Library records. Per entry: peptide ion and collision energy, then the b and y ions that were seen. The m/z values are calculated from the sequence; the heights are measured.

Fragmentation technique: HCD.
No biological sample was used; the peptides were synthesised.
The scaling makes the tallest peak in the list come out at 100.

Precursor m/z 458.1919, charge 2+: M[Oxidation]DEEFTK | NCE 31
147.113 (90%) "y(1)"
248.160 (100%) "y(2)"
263.070 (27%) "b(2)"
392.112 (23%) "b(3)"
395.229 (64%) "y(3)"
524.271 (53%) "y(4)"
653.314 (60%) "y(5)"
768.341 (73%) "y(6)"

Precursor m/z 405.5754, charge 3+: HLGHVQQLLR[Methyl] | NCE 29
189.135 (97%) "y(1)"
223.119 (41%) "b(4)++"
251.150 (42%) "b(2)"
272.653 (5%) "b(5)++"
302.219 (52%) "y(2)"
308.172 (31%) "b(3)"
336.214 (7%) "y(5)++"
336.682 (37%) "b(6)++"
400.712 (19%) "b(7)++"
415.303 (50%) "y(3)"
445.231 (100%) "b(4)"
454.277 (22%) "y(7)++"
482.788 (17%) "y(8)++"
539.330 (27%) "y(9)++"
543.361 (93%) "y(4)"
544.299 (26%) "b(5)"
671.420 (93%) "y(5)"
770.488 (31%) "y(6)"

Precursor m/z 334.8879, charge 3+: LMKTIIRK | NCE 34
147.113 (9%) "y(1)"
303.214 (8%) "y(2)"
315.719 (3%) "y(5)++"
379.766 (6%) "y(6)++"
416.298 (23%) "y(3)"
445.286 (2%) "y(7)++"
474.274 (2%) "b(4)"
529.382 (25%) "y(4)"
630.430 (100%) "y(5)"
758.525 (13%) "y(6)"

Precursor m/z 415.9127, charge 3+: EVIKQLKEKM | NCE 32
150.058 (64%) "y(1)"
229.118 (16%) "b(2)"
278.153 (39%) "y(2)"
407.196 (19%) "y(3)"
452.768 (100%) "y(7)++"
509.310 (68%) "y(8)++"
535.291 (41%) "y(4)"
548.840 (86%) "b(9)++"
648.375 (35%) "y(5)"
776.433 (49%) "y(6)"
904.528 (18%) "y(7)"